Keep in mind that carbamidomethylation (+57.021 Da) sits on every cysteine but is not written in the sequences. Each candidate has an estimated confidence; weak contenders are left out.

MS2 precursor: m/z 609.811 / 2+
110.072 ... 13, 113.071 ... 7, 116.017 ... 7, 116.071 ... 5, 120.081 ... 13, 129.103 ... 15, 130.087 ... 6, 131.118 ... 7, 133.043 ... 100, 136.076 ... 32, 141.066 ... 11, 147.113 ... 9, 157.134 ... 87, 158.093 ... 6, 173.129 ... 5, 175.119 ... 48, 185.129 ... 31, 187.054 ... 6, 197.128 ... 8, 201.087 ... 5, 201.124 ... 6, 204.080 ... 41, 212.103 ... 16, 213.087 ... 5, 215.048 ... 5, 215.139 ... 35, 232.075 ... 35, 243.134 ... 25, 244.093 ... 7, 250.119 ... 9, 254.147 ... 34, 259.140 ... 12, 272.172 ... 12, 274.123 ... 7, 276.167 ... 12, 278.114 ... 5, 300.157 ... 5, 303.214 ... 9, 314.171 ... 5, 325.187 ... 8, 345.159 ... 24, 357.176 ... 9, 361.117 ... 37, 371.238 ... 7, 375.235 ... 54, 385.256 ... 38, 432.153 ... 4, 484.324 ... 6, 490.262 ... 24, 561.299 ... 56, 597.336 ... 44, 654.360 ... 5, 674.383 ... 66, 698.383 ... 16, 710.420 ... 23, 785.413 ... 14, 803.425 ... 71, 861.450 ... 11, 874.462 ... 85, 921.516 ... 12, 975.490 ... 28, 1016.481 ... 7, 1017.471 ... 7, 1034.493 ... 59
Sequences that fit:
- ALCAELADVTR (0.99)
Mods: only the fixed ones | Backbone bonds with an ion: 9 of 10 | Observed mass: 1217.607 Da | Residues the ladder does not order: A1-L2
Matched peaks: 133.043 -> imm(C(cam)), 157.134 -> a2, 158.093 -> y1-NH3, 173.129 -> internal VT-CO, 175.119 -> y1, 185.129 -> b2, 201.087 -> internal AE, 201.124 -> internal VT, 204.080 -> internal CA-CO, 215.139 -> internal EL-CO, 232.075 -> internal CA, 243.134 -> internal EL, 259.140 -> y2-NH3, 274.123 -> internal LC, 276.167 -> y2, 300.157 -> internal LAD, 314.171 -> internal AEL, 345.159 -> b3, 361.117 -> internal CAE, 375.235 -> y3, 490.262 -> y4, 561.299 -> y5, 674.383 -> y6, 785.413 -> y7-H2O, 803.425 -> y7, 874.462 -> y8, 1016.481 -> y9-H2O, 1017.471 -> y9-NH3, 1034.493 -> y9

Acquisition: Organisms in this study: Spodoptera frugiperda and Trichoplusia ni. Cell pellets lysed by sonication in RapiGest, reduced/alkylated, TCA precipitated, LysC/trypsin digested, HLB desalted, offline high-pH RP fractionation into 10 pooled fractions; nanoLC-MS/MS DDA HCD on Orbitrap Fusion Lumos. Digestion protease: trypsin. Peaks come from MaxQuant's processed lists, in which most multiply charged fragments are given as 1+.